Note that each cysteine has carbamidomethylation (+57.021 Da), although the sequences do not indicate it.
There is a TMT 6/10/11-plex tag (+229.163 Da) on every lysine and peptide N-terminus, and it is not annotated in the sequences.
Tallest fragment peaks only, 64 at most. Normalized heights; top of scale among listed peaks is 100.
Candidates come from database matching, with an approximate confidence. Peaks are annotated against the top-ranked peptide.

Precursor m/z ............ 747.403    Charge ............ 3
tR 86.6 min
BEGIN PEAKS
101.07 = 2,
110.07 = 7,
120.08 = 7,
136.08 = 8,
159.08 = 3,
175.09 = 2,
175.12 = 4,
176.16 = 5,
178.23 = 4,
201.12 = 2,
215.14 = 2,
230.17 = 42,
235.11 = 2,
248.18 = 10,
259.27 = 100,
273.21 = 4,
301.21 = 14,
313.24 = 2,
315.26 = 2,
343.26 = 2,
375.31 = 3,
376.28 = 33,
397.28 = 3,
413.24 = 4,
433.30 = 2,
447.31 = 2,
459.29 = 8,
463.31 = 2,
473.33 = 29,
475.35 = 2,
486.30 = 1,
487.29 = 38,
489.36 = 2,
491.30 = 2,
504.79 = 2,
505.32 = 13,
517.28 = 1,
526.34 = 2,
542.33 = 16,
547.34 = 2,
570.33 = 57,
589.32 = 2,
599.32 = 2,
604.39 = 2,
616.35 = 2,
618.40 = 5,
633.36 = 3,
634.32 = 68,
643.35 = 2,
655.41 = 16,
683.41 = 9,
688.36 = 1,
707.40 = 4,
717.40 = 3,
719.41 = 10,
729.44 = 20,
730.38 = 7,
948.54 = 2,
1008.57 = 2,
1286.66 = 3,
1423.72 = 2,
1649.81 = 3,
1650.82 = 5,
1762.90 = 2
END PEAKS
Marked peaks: 101.07: imm. Q | 120.08: imm. F | 230.17: cleaved tag | 376.28: y1 | 491.30: y2 | 517.28: b3 | 589.32: y8-18(2+) | 604.39: y3 | 616.35: b4 | 717.40: b5
Assignment: TADVTLSQEDISFIDK (prob. 90%)
Chemical formula: C93[13C]8H164N20[15N]2O34; Explained intensity: 15%; Bonds covered: 6 of 15; Source protein: Aldo-keto reductase IolS (iolS, P46336); Residues: 292-307; Neutral mass: 2239.187 Da

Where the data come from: Source organism: Bacillus subtilis PY79. Conditions of this sample: strain: PY79; material: mature spores; extract: high pH reversed-phase peptide fraction; fraction: 3. The proteins had been digested by trypsin. Data were collected on Orbitrap Fusion.